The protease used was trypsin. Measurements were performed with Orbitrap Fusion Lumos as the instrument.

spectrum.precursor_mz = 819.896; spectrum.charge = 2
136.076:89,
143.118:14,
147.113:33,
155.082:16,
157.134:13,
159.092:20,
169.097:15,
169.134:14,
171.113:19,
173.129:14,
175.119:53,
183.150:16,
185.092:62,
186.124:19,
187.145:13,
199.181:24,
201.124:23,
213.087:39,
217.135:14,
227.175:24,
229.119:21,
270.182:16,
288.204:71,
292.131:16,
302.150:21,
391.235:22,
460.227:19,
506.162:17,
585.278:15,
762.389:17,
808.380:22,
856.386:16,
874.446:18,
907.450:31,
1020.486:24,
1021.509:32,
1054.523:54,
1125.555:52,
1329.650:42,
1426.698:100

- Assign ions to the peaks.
  155.082 (int(PG)), 175.119 (y1), 185.092 (a2), 201.124 (int(VE-CO)), 213.087 (b2), 229.119 (int(VE)), 288.204 (y2), 292.131 (b3-H2O), 302.150 (int(PGF)), 585.278 (b6), 762.389 (y13++), 808.380 (y6), 907.450 (y7), 1054.523 (y8), 1125.555 (y9), 1329.650 (y11), 1426.698 (y12)

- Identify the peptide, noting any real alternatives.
  N[Deamidated]PPGFAFVEFEDLR
How sure: 98%
Alternatives: none found